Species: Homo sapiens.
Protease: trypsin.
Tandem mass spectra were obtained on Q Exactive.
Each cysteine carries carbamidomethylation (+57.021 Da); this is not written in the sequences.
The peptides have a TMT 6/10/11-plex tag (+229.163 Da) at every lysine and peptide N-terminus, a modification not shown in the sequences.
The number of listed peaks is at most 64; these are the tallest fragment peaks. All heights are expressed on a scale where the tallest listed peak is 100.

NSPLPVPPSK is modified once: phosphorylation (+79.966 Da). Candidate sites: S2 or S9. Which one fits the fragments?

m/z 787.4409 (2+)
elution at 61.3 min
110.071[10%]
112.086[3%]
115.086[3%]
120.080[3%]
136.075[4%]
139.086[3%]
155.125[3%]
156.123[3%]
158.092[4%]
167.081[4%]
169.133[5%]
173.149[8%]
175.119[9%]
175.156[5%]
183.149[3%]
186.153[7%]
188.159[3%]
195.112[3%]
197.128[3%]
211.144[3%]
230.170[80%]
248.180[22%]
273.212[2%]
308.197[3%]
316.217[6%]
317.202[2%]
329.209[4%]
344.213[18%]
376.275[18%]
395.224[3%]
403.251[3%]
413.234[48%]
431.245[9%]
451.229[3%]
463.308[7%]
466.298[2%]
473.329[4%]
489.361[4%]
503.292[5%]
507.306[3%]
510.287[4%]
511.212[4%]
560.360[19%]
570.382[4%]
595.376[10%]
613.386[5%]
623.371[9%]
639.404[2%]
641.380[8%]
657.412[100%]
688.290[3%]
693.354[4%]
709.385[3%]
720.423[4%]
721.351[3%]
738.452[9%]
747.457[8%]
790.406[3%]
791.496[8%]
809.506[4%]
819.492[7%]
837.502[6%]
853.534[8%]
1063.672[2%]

S2 accounts for y3 at 560.360, y4 at 657.412 and y6 at 853.534, which S9 cannot do. The site is S2, and the peptide is written NS(+79.97)PLPVPPSK.

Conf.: 0.99
Assigned peaks: 657.412 [y4] | 230.170 [cleaved tag] | 413.234 [b2-H3PO4] | 560.360 [y3] | 376.275 [y1] | 344.213 [b1] | 623.371 [b4-H3PO4] | 738.452 [p-H3PO4++] | 853.534 [y6] | 819.492 [b6-H3PO4] | 463.308 [y2] | 316.217 [a1] | 169.133 [int(PV-CO)] | 693.354 [a4] | 510.287 [b3-H3PO4] | 511.212 [b2] | 720.423 [b5-H3PO4] | 308.197 [int(PLP)] | 721.351 [b4] | 211.144 [int(PL)] | 195.112 [int(PP)] | 183.149 [int(PL-CO)] | 197.128 [int(PV)] | 639.404 [y4-H2O] | 1063.672 [y8]